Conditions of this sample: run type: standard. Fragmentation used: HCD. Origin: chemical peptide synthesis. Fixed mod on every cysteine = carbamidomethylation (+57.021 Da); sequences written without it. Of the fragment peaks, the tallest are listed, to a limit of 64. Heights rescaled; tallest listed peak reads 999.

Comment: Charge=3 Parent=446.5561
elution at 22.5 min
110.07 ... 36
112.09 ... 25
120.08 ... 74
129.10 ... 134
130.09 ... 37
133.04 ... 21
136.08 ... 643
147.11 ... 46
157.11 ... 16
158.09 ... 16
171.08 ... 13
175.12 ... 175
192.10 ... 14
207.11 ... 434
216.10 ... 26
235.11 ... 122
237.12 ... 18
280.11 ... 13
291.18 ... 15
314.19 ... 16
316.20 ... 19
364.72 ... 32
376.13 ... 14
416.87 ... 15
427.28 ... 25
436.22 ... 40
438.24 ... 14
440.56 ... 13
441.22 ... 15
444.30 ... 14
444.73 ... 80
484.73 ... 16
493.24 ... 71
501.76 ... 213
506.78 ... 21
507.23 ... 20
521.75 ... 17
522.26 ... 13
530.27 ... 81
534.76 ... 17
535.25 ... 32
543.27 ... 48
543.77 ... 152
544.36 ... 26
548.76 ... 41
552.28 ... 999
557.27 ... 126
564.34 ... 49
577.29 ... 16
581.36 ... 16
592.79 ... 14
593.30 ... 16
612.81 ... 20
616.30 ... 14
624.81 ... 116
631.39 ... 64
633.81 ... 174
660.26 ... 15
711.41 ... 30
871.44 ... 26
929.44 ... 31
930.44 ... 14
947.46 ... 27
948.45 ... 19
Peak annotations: [(175.12, "y(1)"), (444.30, "y(3)"), (581.36, "y(4)"), (291.18, "y(4)^2"), (364.72, "y(5)^2"), (444.73, "y(6)^2"), (501.76, "y(7)^2"), (552.28, "y(8)^2"), (633.81, "y(9)^2"), (235.11, "b(2)"), (157.11, "y(1)-H2O"), (158.09, "y(1)-NH3"), (314.19, "y(2)-NH3"), (427.28, "y(3)-NH3"), (564.34, "y(4)-NH3"), (711.41, "y(5)-NH3"), (871.44, "y(6)-NH3"), (436.22, "y(6)-NH3^2"), (493.24, "y(7)-NH3^2"), (543.27, "y(8)-H2O^2"), (543.77, "y(8)-NH3^2"), (624.81, "y(9)-H2O^2"), (207.11, "a(2)"), (216.10, "int(TN)"), (376.13, "int(TNC)"), (110.07, "imm. H"), (112.09, "imm. R-NH3"), (120.08, "imm. F"), (133.04, "imm. C(cam)"), (136.08, "imm. Y")]
Proposed peptide: AYTNCFHLRR
Confidence in the match: almost certain
Competing matches: none in contention
Error: +0.4 ppm
Bond coverage: 8 of 9
Precursor neutral mass: 1336.646 Da
Order taken from the database: L8-R9